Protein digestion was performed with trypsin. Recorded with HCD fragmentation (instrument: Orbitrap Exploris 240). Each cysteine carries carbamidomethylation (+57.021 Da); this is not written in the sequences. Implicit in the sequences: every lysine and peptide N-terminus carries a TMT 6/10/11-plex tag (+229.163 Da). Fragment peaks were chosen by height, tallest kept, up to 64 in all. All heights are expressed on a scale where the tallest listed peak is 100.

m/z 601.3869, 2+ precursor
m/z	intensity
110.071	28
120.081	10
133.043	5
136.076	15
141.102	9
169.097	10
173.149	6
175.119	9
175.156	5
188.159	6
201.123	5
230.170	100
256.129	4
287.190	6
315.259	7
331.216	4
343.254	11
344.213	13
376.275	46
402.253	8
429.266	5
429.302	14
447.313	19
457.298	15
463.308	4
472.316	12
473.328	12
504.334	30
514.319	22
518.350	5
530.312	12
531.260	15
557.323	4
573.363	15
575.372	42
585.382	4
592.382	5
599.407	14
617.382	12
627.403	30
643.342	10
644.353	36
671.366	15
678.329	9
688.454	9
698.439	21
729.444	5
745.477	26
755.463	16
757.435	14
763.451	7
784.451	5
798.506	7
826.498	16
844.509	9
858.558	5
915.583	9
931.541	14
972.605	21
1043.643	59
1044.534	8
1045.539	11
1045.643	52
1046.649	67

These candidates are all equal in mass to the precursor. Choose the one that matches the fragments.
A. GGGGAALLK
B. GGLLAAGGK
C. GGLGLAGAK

Answer: C
The matched b and y ions number 6 for A, 8 for B and 16 for C.

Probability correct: 99%
Peak identities: 230.170 -> whole tag | 287.190 -> b1+ | 344.213 -> b2+ | 376.275 -> y1+ | 429.302 -> a3+ | 447.313 -> y2+ | 457.298 -> b3+ | 504.334 -> y3+ | 514.319 -> b4+ | 575.372 -> y4+ | 592.382 -> precursor-H2O++ | 599.407 -> a5+ | 627.403 -> b5+ | 688.454 -> y5+ | 698.439 -> b6+ | 745.477 -> y6+ | 755.463 -> b7+ | 798.506 -> a8+ | 826.498 -> b8+ | 858.558 -> y7+ | 915.583 -> y8+